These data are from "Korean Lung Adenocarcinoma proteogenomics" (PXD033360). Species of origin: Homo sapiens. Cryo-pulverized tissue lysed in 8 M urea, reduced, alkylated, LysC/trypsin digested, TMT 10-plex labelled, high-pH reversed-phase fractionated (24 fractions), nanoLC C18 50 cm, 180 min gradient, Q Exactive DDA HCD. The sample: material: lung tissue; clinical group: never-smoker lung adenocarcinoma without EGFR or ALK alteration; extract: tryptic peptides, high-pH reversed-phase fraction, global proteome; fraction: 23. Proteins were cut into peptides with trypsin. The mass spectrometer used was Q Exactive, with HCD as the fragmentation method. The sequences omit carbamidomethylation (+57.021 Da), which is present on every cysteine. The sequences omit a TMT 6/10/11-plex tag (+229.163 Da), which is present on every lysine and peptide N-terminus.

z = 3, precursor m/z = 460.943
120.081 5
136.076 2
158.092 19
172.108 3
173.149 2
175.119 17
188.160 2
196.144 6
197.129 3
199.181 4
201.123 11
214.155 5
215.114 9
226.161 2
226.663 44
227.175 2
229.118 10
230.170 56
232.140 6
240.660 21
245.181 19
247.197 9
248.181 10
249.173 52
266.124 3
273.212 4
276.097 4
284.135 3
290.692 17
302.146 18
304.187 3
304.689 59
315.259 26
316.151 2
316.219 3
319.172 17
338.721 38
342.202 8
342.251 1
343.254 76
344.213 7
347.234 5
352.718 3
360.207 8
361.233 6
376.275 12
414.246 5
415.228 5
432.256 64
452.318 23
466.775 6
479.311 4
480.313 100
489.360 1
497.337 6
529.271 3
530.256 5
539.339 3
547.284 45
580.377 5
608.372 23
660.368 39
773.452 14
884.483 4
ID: LHQLLDLSGR, firm, 99%
Chemical formula: C58[13C]4H106N17[15N]O17 | Calculated mass: 1379.8088 Da | Matched intensity: 72% | Measured neutral mass: 1379.807 Da | Order not shown by the fragments: none
Assignments: 158.092 -> y1-17, 175.119 -> y1, 199.181 -> int LL-28, 201.123 -> int LS, 215.114 -> y2-17, 227.175 -> int LL, 229.118 -> int LD, 230.170 -> whole tag, 232.140 -> y2, 240.660 -> b2(2+), 266.124 -> int HQ, 302.146 -> y3-17, 304.689 -> b3(2+), 315.259 -> a1, 316.151 -> int DLS, 319.172 -> y3, 342.202 -> int LLD, 343.254 -> b1, 352.718 -> b4-17(2+), 361.233 -> b4(2+), 414.246 -> y4-18, 415.228 -> y4-17, 432.256 -> y4, 452.318 -> a2, 466.775 -> b6-17(2+), 480.313 -> b2, 529.271 -> y5-18, 530.256 -> y5-17, 547.284 -> y5, 580.377 -> a3, 608.372 -> b3, 660.368 -> y6, 773.452 -> y7, 884.483 -> y8-17